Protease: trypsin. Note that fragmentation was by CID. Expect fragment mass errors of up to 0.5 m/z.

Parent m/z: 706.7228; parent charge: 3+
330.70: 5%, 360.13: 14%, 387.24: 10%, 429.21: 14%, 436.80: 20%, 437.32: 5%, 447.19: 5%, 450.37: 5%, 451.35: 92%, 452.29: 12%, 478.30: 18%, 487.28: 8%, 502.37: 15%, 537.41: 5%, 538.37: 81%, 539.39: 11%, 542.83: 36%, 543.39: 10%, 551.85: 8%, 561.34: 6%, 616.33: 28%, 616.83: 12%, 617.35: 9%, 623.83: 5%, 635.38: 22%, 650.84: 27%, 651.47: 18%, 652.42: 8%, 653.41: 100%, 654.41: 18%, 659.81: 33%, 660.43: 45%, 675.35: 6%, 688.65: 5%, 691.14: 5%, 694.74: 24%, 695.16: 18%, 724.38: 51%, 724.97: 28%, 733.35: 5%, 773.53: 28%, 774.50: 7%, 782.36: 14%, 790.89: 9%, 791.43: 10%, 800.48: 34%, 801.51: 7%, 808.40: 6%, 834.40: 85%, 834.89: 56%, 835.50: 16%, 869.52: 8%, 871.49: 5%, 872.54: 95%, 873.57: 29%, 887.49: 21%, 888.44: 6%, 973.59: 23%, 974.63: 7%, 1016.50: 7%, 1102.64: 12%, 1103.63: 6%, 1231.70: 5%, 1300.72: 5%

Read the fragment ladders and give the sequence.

Neutral precursor mass: 2117.147 Da, from m/z 706.7228 at charge 3+.

y ions read from the C-terminal end; the starting point is water plus a proton (19.018):
y1 451.35: +432.33 = K(+304.21)
y2 538.37: +87.02 = S
y3 653.41: +115.04 = D
y4 800.48: +147.07 = F
y5 887.49: +87.01 = S
y6 1016.50: +129.01 = E
MH+ - last y ion: 1101.65 = unidentified residues

From a start of one proton (1.007), the b ions read from the N-terminal end:
b2 561.34: +560.33 = perhaps Q + Q, after taking off the terminal +304.21
b3 660.43: +99.09 = V
b4 773.53: +113.10 = L/I
b5 872.54: +99.01 = V
b6 973.59: +101.05 = T
b7 1102.64: +129.05 = E
b8 1231.70: +129.06 = E

So far the sequence reads (560.33 Da)VLVTEESFDSK(+304.21), with masses in place of the unread parts. Each L may be isoleucine.

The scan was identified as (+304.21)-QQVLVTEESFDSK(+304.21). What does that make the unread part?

- (+304.21)-QQ: calculated 560.324, observed 560.33
The peptide's calculated mass is 2117.150 Da.

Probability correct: 0.99
What each peak is:
* 330.70 = b3++
* 387.24 = b4++
* 436.80 = b5++
* 451.35 = y1+
* 452.29 = y1+ 13C
* 478.30 = b6-H2O++
* 487.28 = b6++
* 538.37 = y2+
* 539.39 = y2+ 13C
* 542.83 = b7-H2O++
* 551.85 = b7++
* 561.34 = b2+
* 616.33 = b8++
* 623.83 = y8++
* 635.38 = y3-H2O+
* 650.84 = b9-H2O++
* 653.41 = y3+
* 654.41 = y3+ 13C
* 659.81 = b9++
* 660.43 = b3+
* 724.38 = b10-H2O++
* 733.35 = b10++
* 773.53 = b4+
* 774.50 = b4+ 13C
* 790.89 = b11++
* 800.48 = y4+
* 801.51 = y4+ 13C
* 834.40 = b12++
* 869.52 = y5-H2O+
* 872.54 = b5+
* 873.57 = b5+ 13C
* 887.49 = y5+
* 888.44 = y5+ 13C
* 973.59 = b6+
* 974.63 = b6+ 13C
* 1016.50 = y6+
* 1102.64 = b7+
* 1103.63 = b7+ 13C
* 1231.70 = b8+
* 1300.72 = b9-H2O+